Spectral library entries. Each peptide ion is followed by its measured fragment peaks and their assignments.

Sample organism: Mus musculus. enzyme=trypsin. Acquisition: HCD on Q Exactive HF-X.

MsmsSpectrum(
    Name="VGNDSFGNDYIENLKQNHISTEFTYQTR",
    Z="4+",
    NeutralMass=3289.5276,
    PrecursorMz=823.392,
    mzs=[891.436, 1132.526, 136.076, 1065.154, 215.689, 940.121, 891.109, 1055.524, 1046.499, 157.097, 1064.844, 969.136, 1007.805, 1111.569, 815.406, 230.078, 303.940, 797.050, 1045.490, 386.167, 129.103, 120.081, 724.290, 175.119, 1055.015, 990.502, 287.100, 817.392, 1013.493, 933.480, 703.847, 102.055, 110.071, 1336.626, 813.388, 271.139, 1134.521, 934.440, 668.332, 819.385],
    intensities=[100, 90, 59, 54, 53, 44, 43, 42, 40, 40, 39, 37, 36, 34, 34, 34, 33, 32, 31, 30, 30, 30, 28, 28, 27, 26, 24, 23, 23, 23, 23, 22, 22, 20, 20, 20, 19, 19, 18, 18],
    ion=["y22(3+) M+1", "y9", "imm(Y)", "", "", "y23(3+)", "y22(3+)", "y17(2+) M+1", "y17-NH3(2+)", "b2", "", "y24(3+)", "", "y18(2+)", "y6", "int ND", "", "", "y8", "b4", "a2", "imm(F)", "", "y1", "y17(2+)", "y16(2+)", "int GND", "", "", "y15(2+)", "", "imm(E)", "imm(H)", "", "", "b3", "", "", "y5", ""]
)
P(correct): 99%

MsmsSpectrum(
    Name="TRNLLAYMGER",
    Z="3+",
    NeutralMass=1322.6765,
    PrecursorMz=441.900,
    mzs=[658.388, 199.181, 227.176, 136.076, 545.304, 361.183, 432.220, 492.223, 485.284, 120.081, 726.324, 655.285, 129.102, 669.405, 104.053, 771.473, 175.120, 598.367, 232.141, 520.314, 340.260, 110.072, 605.380, 372.199, 249.160, 604.378, 147.113, 768.443, 229.148, 285.690, 207.113, 457.290, 832.464, 641.419, 143.118, 267.117, 130.087, 563.304, 303.928, 169.134],
    intensities=[100, 67, 40, 38, 34, 27, 24, 23, 22, 20, 19, 17, 17, 16, 12, 12, 12, 11, 9, 9, 8, 7, 7, 7, 7, 7, 6, 6, 6, 6, 5, 5, 5, 5, 4, 4, 4, 4, 4, 3],
    ion=["", "", "", "imm(Y)", "", "y3", "", "y4", "b4", "", "y6", "y5", "", "b6", "imm(M)", "", "y1", "b5", "", "", "", "", "", "b3", "", "", "", "", "", "", "", "a4", "b7", "", "", "", "", "", "", ""]
)
P(correct): 99%

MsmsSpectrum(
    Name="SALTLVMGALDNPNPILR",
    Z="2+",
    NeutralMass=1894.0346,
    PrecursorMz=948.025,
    mzs=[1310.684, 1179.649, 303.918, 1051.591, 1162.600, 709.437, 823.488, 468.284, 604.329, 846.456, 938.504, 261.157, 355.197, 296.199, 717.415, 1161.603, 201.124, 1409.746, 585.363, 215.140, 503.282, 390.200, 824.475, 129.102, 486.293, 498.340, 1074.560, 1122.627, 959.549, 373.207, 243.134, 567.354, 120.081, 1222.580, 314.209, 1274.694, 247.111, 175.119, 1003.496, 197.129],
    intensities=[100, 98, 64, 58, 57, 49, 48, 48, 48, 47, 46, 46, 43, 39, 39, 38, 38, 32, 31, 31, 31, 29, 29, 28, 27, 24, 23, 23, 23, 23, 22, 22, 21, 20, 20, 18, 18, 18, 17, 17],
    ion=["y12", "y11", "", "y9", "", "y6", "y7", "b5-H2O", "", "", "y8", "", "b4-H2O", "int TLV-H2O", "", "", "", "y13", "b6", "int LT", "", "", "", "", "b5", "y4", "", "y10", "", "b4", "", "b6-H2O", "", "", "int TLV", "", "", "y1", "", "int LT-H2O"]
)
P(correct): 98%

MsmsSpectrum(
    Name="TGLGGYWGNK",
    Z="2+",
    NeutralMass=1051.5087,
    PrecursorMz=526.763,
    mzs=[129.103, 358.253, 120.081, 244.166, 110.072, 781.365, 136.076, 199.181, 357.250, 147.113, 175.119, 221.128, 642.322, 855.431, 159.077, 227.177, 187.144, 159.092, 504.267, 130.087, 513.280, 201.124, 143.118, 101.071, 215.140, 243.134, 183.149, 133.043, 603.350, 186.124, 216.343, 102.055, 226.120, 741.391, 429.289, 226.155, 318.178, 510.309, 724.335, 169.098],
    intensities=[100, 97, 66, 58, 53, 46, 42, 41, 41, 40, 27, 27, 27, 25, 22, 21, 21, 20, 19, 19, 19, 18, 17, 15, 13, 13, 13, 12, 12, 12, 12, 11, 11, 11, 11, 11, 11, 11, 11, 10],
    ion=["y1-H2O", "", "", "a3", "", "y7", "imm(Y)", "", "", "y1", "", "", "", "", "b2", "", "", "imm(W)", "", "y1-NH3", "", "", "", "", "", "", "", "", "", "", "", "", "", "", "", "", "y3", "", "", ""]
)
P(correct): 99%